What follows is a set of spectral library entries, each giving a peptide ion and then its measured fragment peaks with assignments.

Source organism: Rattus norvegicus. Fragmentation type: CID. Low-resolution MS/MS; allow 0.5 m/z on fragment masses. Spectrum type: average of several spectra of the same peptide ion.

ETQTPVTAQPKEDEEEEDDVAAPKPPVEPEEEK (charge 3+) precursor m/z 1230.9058
631.30 360 y5
632.40 114 y5 isotope
639.90 106 y11 2+
648.40 102
760.40 268 y6 or y14 2+
762.10 109
818.10 253 y15 2+
956.40 107 y8
1004.60 115 y18 2+
1012.70 103 y27 3+
1053.50 999 y9 or b10
1054.50 450
1055.50 113
1078.20 775 y29 3+
1078.60 492
1111.90 291
1124.70 111
1133.70 249 y20 2+
1134.60 105
1148.90 216
1188.10 167 y32 3+
1191.40 108
1198.20 134 b22-H2O 2+
1207.30 112 b22 2+
1210.70 163
1211.60 138
1213.40 280
1214.20 119
1216.50 134
1219.10 241
1278.60 791 y11
1279.60 477 y11 isotope
1280.60 153
1349.60 224 y12
1350.60 147 y12 isotope
1359.50 177
1368.30 889 y24 2+ or b25 2+
1369.30 474
1386.50 105
1420.70 141 y13
1422.90 108
1423.90 406
1424.80 200
1425.70 117
1457.40 233 b27-H2O 2+
1458.60 137
1468.20 254
1468.80 136
1517.80 159
1518.50 418 y27 2+
1519.80 170 y14
1522.00 294
1522.70 154
1530.90 253 b28 2+
1531.80 166
1607.40 161 y29-H2O 2+
1608.50 108
1616.50 740 y29 2+
1617.40 487
1617.90 118
1634.60 122
1635.50 115
1699.50 134 b31-H2O 2+
1708.50 138 b31 2+
ID confidence: high

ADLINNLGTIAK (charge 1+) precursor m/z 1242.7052
489.40 93 y5
561.30 52
579.30 51
602.40 70
624.20 84
666.40 61
691.40 54
692.40 54
709.40 66
716.40 90 y7
719.40 52
737.40 155
754.40 96 b7
763.30 44
780.40 50
794.30 58
804.40 65
813.40 43
821.40 42
822.50 78
830.40 176 y8
831.40 51 y8 isotope
850.40 57
859.40 63
860.50 69
876.60 79
877.50 215
878.50 66
893.50 54
894.40 146 b9-H2O
895.30 192
896.30 54
912.60 62
943.60 56
948.40 46
965.30 46
972.50 90
973.40 87
989.50 76
990.50 328
991.40 116
1007.50 239 b10-H2O
1008.50 257
1009.50 85
1025.40 123 b10
1026.40 54 b10 isotope
1038.70 70
1039.50 67
1043.70 45
1056.60 999 y10
1057.60 504 y10 isotope
1061.50 139
1062.40 59
1078.50 103 b11-H2O
1079.40 145
1080.50 46
1096.40 74
1198.50 52
1206.70 55
1207.60 122
1208.50 77
1224.60 606 p-H2O
1225.60 625 p-NH3
1226.50 267
ID confidence: high

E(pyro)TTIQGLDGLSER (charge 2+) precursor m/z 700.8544
304.20 130 y2
391.20 839 y3
399.20 126 a4
401.20 133
409.20 98 b4-H2O
427.10 370 b4
456.30 111
474.20 653
475.30 108
489.20 112
516.30 122
519.20 139
533.30 149
544.40 135
551.20 147
554.20 98
555.10 232 b5
561.30 367 y5
568.20 105
569.20 261
570.30 112
581.30 114
586.30 146
590.10 103
594.70 124
612.30 313 b6
625.30 154
646.40 110
647.50 100
648.10 101
656.40 317
657.40 384
658.40 309
664.20 103
669.50 148
676.30 999 y6
677.30 153 y6 isotope
678.30 129
679.20 187
681.70 266
682.20 725
683.20 794
684.30 315
685.50 106
690.60 271
691.60 470 p-H2O 2+
692.50 151
725.20 501 b7
793.40 169
828.40 127 y8-H2O
840.30 148 b8
846.40 910 y8
847.50 121 y8 isotope
868.20 120
885.30 166
897.20 100 b9
956.40 139 y9-H2O
957.40 160 y9-NH3
974.40 661 y9
975.50 108 y9 isotope
1010.30 851 b10
1011.30 153 b10 isotope
1097.30 139 b11
1138.50 123
ID confidence: high

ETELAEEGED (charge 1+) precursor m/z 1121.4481
427.20 47
443.00 27
455.20 130
499.20 27
516.00 55
526.20 165 b5-H2O
527.30 34 b5-H2O isotope
544.20 39
545.40 32
560.20 58
578.40 93
629.20 40
631.20 54
637.10 52
649.20 88 y6
650.40 37
655.20 182 b6-H2O
656.10 38 b6-H2O isotope
657.10 36
673.20 183 b6
674.30 41 b6 isotope
675.20 42
726.40 30
746.10 30
757.30 25
758.40 61
762.50 132
766.30 54
774.10 26
784.20 295 b7-H2O
785.20 32 b7-H2O isotope
802.20 332 b7
803.30 55 b7 isotope
823.30 30
824.50 32
839.10 28
841.30 175 b8-H2O
842.30 45 b8-H2O isotope
859.40 139 b8
860.10 49
872.10 29
891.30 46
913.30 29
934.40 45
943.40 29
948.40 52
952.30 112
953.50 71
960.40 53
961.60 41
970.40 565 b9-H2O
971.20 138
974.50 48
979.60 26
988.30 999 b9
989.30 248 b9 isotope
992.60 39
1005.70 67
1006.30 27
1007.20 39
1085.30 66
1102.10 97
1103.20 296
1104.30 78
ID confidence: high